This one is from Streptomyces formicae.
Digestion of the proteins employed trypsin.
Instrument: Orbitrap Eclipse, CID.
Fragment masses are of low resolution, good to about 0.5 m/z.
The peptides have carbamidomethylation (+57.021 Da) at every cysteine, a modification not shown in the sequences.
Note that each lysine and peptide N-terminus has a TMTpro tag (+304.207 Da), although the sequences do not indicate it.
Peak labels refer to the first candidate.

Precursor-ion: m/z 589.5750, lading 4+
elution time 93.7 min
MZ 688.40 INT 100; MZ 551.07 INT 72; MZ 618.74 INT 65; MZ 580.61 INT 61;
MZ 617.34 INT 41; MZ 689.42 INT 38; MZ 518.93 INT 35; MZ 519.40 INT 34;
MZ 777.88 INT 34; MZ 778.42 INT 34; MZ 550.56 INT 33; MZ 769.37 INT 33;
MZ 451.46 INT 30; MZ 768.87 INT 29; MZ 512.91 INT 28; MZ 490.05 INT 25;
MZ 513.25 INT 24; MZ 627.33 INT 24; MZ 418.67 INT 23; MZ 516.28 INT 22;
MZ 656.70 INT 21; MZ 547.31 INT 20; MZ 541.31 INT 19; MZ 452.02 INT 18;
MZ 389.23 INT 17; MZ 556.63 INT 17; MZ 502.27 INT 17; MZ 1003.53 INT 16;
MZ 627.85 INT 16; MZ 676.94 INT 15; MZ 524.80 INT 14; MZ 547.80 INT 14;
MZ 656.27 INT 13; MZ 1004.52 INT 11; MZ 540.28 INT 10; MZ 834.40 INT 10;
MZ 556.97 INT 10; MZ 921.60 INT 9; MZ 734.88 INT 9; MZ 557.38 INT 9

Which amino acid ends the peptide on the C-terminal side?
Arginine (R).

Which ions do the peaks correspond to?
389.23	y(3) +VDR
502.27	y(4) +L
617.34	y(5) +D
688.40	y(6) +A
1003.53	y(9) +DSI
627.33	b(8)^2+
676.94	b(9)^2+ +V
734.88	b(10)^2+ +D
777.88	b(11)^2+ +S
519.40	b(11)^3+
834.40	b(12)^2+ +I
580.61	b(13)^3+ +A
618.74	b(14)^3+ +D
921.60	b(5)-H2O
689.42	y(6) M+1
1004.52	y(9) M+1

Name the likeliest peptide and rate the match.
#1 HPFRPSNIVDSIADLVDR: 0.99